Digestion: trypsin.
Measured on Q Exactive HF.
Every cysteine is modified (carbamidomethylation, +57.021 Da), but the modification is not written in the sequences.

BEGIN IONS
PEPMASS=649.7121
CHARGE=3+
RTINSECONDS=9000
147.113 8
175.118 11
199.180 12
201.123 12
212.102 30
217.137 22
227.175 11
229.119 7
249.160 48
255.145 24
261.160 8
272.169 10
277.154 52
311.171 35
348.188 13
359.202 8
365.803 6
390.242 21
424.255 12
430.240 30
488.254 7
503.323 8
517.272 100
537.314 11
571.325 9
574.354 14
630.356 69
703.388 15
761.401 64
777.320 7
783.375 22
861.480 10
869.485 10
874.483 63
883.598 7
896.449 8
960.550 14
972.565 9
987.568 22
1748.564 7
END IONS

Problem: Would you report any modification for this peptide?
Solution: No, none.

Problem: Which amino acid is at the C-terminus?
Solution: R, arginine.

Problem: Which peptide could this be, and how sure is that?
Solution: YLLLFPNVLLMLSASPR, high

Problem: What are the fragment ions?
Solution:
517.272,y5
630.356,y6
761.401,y7
874.483,y8
277.154,b2
249.160,a2
311.171,internal-PNV
430.240,y4
212.102,internal-PN
255.145,y2-NH3
987.568,y9
390.242,b3
960.550,b8
424.255,internal-PNVL
199.180,internal-LL-CO
201.123,internal-LS
175.118,y1
227.175,internal-LL
861.480,b7
272.169,y2
359.202,y3
261.160,internal-LF
503.323,b4

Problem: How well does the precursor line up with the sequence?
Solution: The mass error is +4.2 ppm, as the calculated m/z is 649.7094.

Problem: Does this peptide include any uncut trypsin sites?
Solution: No missed cleavages.

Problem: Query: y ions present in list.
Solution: y1, y2, y3, y4, y5, y6, y7, y8 and y9.

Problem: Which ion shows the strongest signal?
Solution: That peak, m/z 517.272, is y5: the last 5 residues (SASPR), charge 1+.